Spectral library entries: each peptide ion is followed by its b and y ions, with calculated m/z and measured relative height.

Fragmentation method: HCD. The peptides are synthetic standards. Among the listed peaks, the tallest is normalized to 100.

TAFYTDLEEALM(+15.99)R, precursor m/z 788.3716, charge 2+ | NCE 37
173.092 = 100.0 <b2>
320.160 = 45.8 <b3>
175.119 = 34.9 <y1>
1093.519 = 32.5 <y9>
764.361 = 26.5 <y6>
877.445 = 20.5 <y7>
992.472 = 19.3 <y8>
635.318 = 18.1 <y5>
506.276 = 16.9 <y4>
1256.583 = 14.5 <y10>
322.154 = 8.4 <y2>
435.238 = 6.0 <y3>
1403.651 = 3.6 <y11>

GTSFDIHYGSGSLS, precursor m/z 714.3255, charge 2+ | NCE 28
1209.517 = 100.0 <b12>
219.134 = 80.0 <y2>
159.076 = 43.0 <b2>
1035.474 = 42.0 <y10>
807.363 = 37.0 <y8>
1269.575 = 30.0 <y12>
921.410 = 28.0 <b8>
758.347 = 26.0 <b7>
106.050 = 25.0 <y1>
508.204 = 24.0 <b5>
920.447 = 24.0 <y9>
1182.543 = 23.0 <y11>
605.262 = 21.0 <b12^2>
1122.485 = 18.0 <b11>
670.304 = 15.0 <y7>
1065.464 = 14.0 <b10>
635.291 = 13.0 <y12^2>
621.288 = 12.0 <b6>
978.432 = 12.0 <b9>
661.804 = 10.0 <b13^2>
110.071 = 9.0 <immonium H>
1322.601 = 8.0 <b13>
246.108 = 6.0 <b3>
507.241 = 6.0 <y6>
591.775 = 6.0 <y11^2>
306.166 = 5.0 <y3>
363.187 = 4.0 <y4>
393.177 = 4.0 <b4>
450.219 = 4.0 <y5>
561.746 = 4.0 <b11^2>
685.815 = 3.0 <y13^2>
533.235 = 2.0 <b10^2>

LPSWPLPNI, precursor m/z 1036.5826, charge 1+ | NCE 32
343.198 = 100.0 <y3>
553.334 = 30.0 <y5>
581.308 = 18.0 <b5>
211.144 = 16.0 <b2>
484.255 = 16.0 <b4>
298.176 = 14.0 <b3>
694.392 = 14.0 <b6>
739.414 = 8.0 <y6>
246.145 = 7.0 <y2>
923.499 = 4.0 <y8>